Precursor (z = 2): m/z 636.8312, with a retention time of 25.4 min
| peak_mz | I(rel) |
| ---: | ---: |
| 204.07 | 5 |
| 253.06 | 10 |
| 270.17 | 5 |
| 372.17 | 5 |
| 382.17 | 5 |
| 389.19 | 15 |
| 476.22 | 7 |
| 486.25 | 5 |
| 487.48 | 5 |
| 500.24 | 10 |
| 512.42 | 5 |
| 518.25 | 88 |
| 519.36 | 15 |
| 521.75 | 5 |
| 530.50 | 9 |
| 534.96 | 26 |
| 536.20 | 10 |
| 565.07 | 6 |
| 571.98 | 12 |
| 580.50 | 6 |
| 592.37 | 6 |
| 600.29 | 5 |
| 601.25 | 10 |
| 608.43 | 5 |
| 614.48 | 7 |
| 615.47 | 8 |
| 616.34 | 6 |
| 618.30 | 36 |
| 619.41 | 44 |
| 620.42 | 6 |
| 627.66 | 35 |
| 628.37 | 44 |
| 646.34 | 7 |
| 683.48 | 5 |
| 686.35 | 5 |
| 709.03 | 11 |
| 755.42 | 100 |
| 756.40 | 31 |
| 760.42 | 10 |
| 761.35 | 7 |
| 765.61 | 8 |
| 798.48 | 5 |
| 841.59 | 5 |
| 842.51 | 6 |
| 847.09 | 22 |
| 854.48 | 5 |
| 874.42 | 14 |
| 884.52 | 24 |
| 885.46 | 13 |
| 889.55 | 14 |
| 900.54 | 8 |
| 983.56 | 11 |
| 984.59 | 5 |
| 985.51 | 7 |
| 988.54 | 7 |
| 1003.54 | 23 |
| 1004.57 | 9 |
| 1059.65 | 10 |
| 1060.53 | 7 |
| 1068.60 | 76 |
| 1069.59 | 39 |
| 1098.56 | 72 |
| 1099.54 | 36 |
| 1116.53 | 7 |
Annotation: 253.06 b2-NH3 | 270.17 b2 | 382.17 b3-NH3 | 389.19 y3 | 500.24 y4-H2O | 512.42 b4 | 518.25 y4 | 519.36 y4 isotope | 580.50 y9++ | 627.66 prec-H2O++ | 755.42 b6 | 756.40 b6 isotope | 874.42 y7 | 884.52 b7 | 885.46 b7 isotope | 983.56 b8 | 984.59 b8 isotope | 985.51 y8-H2O | 1003.54 y8 | 1004.57 y8 isotope | 1098.56 b9 | 1099.54 b9 isotope
Shortlist:
1) IRELQDEVDR: 99%
Formula: C52H89N17O20
Calculated mass: 1271.6470 Da
Matched intensity: 50%
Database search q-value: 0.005
Order taken from the database: Q5-D6

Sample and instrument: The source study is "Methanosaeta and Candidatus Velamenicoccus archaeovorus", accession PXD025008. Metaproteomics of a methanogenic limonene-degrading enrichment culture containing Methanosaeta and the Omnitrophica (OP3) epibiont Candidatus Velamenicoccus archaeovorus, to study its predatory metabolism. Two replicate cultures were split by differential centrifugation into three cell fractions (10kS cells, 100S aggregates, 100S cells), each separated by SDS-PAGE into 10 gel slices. Differential ultracentrifugation (10 000 S and 100 S), protein extraction, SDS-PAGE with 10 slices per lane, in-gel trypsin digestion, C18 ZipTip cleanup, Easy-nLC II nano-HPLC with LTQ Orbitrap Velos MS/MS. Recorded for this sample: run type: fraction series; organism: Methanosaeta and Candidatus Velamenicoccus archaeovorus (enrichment culture); material: cells; medium: methanogenic medium with limonene as carbon source; extract: 10 000 S pellet (10kS cells); fraction: gel slice 10. Protein cleavage by trypsin. Fragmentation was carried out by CID, with LTQ Orbitrap Velos as the instrument. The fragment scans are low resolution (about ±0.5 m/z).